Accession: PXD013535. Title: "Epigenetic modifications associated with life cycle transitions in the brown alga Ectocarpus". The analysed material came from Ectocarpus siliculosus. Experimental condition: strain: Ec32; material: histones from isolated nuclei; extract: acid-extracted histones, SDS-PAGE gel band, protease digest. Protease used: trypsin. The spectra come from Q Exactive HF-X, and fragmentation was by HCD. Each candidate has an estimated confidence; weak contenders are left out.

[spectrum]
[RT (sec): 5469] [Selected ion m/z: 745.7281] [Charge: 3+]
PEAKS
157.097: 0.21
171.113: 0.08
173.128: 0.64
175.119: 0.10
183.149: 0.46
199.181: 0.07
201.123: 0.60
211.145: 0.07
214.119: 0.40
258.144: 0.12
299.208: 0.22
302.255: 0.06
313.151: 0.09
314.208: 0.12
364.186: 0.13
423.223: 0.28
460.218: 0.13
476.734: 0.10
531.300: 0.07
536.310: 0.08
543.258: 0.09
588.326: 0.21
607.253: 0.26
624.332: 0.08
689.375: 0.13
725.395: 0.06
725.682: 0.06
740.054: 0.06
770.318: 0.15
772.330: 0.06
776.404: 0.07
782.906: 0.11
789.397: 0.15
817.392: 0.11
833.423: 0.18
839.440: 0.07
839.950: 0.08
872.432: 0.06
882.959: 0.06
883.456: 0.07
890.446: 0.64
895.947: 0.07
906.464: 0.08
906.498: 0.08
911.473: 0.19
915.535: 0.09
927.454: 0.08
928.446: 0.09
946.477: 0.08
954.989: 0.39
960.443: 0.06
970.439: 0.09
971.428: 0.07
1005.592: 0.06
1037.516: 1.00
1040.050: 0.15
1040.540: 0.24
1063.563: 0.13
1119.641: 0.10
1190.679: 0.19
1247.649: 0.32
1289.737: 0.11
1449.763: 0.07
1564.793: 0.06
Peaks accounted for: 214.119 b3 | 954.989 y17++ | 423.223 y3 | 157.097 b2 | 911.473 y16++ | 1190.679 y10 | 1040.050 y19++ | 258.144 y2-H2O | 782.906 y13++ | 1289.737 y11 | 1119.641 y9 | 946.477 y17-NH3++ | 536.310 y4 | 883.456 y15++ iso1 | 839.440 y14++ | 1449.763 y12 | 725.395 y12++ | 740.054 prec-NH3+++ | 882.959 y15++ | 1564.793 y13 | 1005.592 y8
Match: GVGLSGSLDC(+57.02)VANVEKLIFEK, probability 0.99
Modifications: carbamidomethylation on C10
Calculated monoisotopic mass: 2234.1617 Da
Error: +0.4 ppm
Share of listed intensity explained: 28%
Cleavages seen: 14 of 20
Protein: K Homology domain-containing protein (Esi_0037_0044, D8LLL1)
Location: 146-166
Organism: Ectocarpus siliculosus
Observed mass: 2234.162 Da
Stretches of unproven order: G1-V2, V14-L17, F19-K21